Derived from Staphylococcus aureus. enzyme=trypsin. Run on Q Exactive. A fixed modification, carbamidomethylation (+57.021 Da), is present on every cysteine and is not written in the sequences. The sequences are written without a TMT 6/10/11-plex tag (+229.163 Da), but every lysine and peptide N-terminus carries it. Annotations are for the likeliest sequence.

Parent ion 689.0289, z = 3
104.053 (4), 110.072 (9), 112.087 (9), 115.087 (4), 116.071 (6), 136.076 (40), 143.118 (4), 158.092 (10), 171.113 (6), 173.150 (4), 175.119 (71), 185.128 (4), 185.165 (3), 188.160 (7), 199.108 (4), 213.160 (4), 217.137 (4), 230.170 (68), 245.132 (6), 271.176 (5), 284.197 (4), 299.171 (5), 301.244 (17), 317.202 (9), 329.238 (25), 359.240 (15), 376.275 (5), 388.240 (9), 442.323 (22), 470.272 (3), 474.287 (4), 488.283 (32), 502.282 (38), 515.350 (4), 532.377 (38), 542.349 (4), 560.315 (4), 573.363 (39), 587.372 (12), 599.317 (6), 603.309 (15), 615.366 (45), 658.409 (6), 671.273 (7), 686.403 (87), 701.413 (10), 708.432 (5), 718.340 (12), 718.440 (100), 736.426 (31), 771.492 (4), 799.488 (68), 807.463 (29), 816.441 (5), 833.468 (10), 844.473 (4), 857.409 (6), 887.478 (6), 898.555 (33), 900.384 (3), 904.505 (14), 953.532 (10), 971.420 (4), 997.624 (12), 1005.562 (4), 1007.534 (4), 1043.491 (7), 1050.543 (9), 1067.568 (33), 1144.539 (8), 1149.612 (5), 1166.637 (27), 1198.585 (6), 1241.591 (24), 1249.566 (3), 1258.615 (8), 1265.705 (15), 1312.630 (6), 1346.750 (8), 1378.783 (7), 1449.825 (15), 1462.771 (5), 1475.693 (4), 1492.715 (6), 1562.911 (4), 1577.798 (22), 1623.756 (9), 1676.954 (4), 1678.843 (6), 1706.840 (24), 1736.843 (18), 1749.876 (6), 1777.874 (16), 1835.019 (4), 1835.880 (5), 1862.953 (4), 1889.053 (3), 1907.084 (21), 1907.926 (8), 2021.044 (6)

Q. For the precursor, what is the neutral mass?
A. By the relation M = (m/z − 1.00728) × 3, M is 2064.065 Da.

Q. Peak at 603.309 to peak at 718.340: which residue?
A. The interval measures 115.031 and matches aspartate (D), residue mass 115.027.

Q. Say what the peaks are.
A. 175.119 y1; 359.240 y3; 488.283 y4; 603.309 y5; 718.340 y6; 1258.615 y10; 1492.715 y12; 1623.756 y13; 1736.843 y14; 329.238 b1; 442.323 b2; 573.363 b3; 736.426 b4; 807.463 b5; 1005.562 b7; 1462.771 b10; 1577.798 b11; 1706.840 b12; 1777.874 b13; 158.092 y1-NH3; 271.176 y2-NH3; 470.272 y4-H2O; 857.409 y7-NH3; 1043.491 y8-NH3; 1144.539 y9-NH3; 1241.591 y10-NH3; 1312.630 y11-NH3; 1475.693 y12-NH3; 301.244 a1; 708.432 a4; 1678.843 a12; 1749.876 a13; 104.053 Imm-M; 112.087 Imm-R-NH3; 136.076 Imm-Y; 230.170 tag ion

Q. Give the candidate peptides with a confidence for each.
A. VIMYAPTWRDDEAIR
Conf.: 0.99

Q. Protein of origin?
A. CDP-glycerol:poly(Glycerophosphate) glycerophosphotransferase (tagF_2, A0A8G2I0V2), residues 215 to 229 (other genes whose proteins hold it: 11).